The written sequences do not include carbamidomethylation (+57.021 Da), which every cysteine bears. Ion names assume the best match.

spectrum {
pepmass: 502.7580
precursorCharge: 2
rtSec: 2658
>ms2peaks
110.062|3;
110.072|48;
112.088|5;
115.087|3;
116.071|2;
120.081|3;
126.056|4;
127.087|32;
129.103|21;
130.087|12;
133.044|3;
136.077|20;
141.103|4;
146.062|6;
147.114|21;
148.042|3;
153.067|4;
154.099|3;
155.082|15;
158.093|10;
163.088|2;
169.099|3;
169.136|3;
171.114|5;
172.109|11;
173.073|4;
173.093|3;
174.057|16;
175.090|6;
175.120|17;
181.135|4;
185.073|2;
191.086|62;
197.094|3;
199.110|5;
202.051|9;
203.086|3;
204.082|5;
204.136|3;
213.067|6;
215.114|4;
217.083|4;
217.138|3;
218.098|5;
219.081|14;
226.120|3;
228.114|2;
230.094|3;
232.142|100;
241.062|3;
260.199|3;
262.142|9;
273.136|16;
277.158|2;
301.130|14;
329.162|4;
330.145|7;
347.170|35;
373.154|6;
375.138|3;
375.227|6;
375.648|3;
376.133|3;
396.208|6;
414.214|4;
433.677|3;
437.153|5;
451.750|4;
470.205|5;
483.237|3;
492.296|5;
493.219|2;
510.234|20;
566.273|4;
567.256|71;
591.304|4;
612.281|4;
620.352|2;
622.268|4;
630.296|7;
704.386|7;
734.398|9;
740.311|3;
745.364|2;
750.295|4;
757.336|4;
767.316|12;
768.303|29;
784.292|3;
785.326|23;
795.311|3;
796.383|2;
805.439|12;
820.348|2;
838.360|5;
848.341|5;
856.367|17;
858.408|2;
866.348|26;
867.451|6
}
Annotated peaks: y1 147.114, y2 262.142, y3 375.227, y5 591.304, y6 704.386, y7 867.451, b2 301.130, b3 414.214, b5 630.296, b7 858.408, y1-H2O 129.103, y1-NH3 130.087, b3-H2O 396.208, b4-H2O 483.237, b5-H2O 612.281, a2 273.136, imm. H 110.072, imm. Y 136.077
Interpretation: HYLSELDK
How sure: 0.99
Modifications: none; Error: +4.0 ppm; Source protein: Thioredoxin domain-containing protein 17 (101742990, A0A8R2R156); Species: Bombyx mori; Measured neutral mass: 1003.501 Da
Likely also present: TPANQAVFR, 2+, precursor 502.27. Ions: y1 175.120, b2 199.110, y4 492.296, y5 620.352, y6 734.398, y7 805.439

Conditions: Source species: Bombyx mori. Sample details: material: whole animal; time: egg, freshly laid (white); stage: egg. Enzyme used for proteolysis: trypsin. Recorded with HCD fragmentation (instrument: Orbitrap Exploris 480).